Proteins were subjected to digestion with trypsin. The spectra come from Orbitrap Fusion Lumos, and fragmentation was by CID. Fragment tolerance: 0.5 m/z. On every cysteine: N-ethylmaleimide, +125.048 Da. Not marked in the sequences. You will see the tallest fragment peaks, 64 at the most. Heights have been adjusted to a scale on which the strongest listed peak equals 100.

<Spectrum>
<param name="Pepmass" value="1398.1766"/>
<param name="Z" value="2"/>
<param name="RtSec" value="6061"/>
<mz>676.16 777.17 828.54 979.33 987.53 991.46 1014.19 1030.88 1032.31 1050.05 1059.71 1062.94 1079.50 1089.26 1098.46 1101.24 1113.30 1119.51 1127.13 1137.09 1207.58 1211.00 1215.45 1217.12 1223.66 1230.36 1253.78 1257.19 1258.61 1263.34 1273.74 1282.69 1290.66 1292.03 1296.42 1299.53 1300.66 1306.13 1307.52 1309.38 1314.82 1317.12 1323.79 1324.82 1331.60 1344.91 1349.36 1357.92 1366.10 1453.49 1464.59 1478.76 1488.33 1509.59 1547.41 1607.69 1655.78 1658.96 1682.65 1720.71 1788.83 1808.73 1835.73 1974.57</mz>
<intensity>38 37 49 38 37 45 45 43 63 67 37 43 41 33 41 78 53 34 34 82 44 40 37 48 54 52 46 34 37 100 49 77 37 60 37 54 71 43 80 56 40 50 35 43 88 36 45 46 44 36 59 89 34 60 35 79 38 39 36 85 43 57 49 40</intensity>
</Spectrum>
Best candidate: LTTENGQTDDLEFTENPLTETVTVK
Estimated confidence: high, 99%
PTMs: none; Theoretical neutral mass: 2794.3396 Da; Intensity explained: 23%; Backbone bonds with an ion: 10 of 24; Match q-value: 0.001; Precursor neutral mass: 2794.339 Da; Order not fixed by the main ion series: L1-D9, P17-L18, E20-K25
Labelled peaks: 676.16 y6, 777.17 y7, 987.53 y9, 1101.24 y10, 1230.36 y11, 1331.60 y12, 1478.76 y13, 1607.69 y14, 1720.71 y15, 1835.73 y16, 1464.59 b13, 1808.73 b16